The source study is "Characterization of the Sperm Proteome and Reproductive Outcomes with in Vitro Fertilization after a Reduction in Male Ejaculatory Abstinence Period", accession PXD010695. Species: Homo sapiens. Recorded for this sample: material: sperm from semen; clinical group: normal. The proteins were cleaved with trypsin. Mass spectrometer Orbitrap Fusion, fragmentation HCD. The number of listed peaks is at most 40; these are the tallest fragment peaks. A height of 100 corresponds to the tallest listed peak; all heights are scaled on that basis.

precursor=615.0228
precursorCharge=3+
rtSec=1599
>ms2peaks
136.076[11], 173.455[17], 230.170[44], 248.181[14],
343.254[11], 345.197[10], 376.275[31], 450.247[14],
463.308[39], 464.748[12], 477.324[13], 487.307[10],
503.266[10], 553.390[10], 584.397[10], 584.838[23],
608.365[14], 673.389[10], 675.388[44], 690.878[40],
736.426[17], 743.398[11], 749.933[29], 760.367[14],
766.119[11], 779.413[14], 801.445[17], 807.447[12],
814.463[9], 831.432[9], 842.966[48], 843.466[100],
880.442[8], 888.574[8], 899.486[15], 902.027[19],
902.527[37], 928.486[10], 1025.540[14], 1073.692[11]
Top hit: [TMT6plex]-N[Deamidated]GTLPWLRPDSK[TMT6plex] (99%)
Explained intensity: 37%
Bonds covered: 6 of 11
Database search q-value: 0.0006
Precursor neutral mass: 1842.047 Da
Peak assignments: {"tag ion": 230.170, "y4": 675.388, "b10++": 690.878, "y2": 463.308, "y1": 376.275, "y11++": 749.933, "b8++": 584.838, "b6": 899.486, "b3": 503.266, "b1": 345.197, "y5-NH3": 814.463}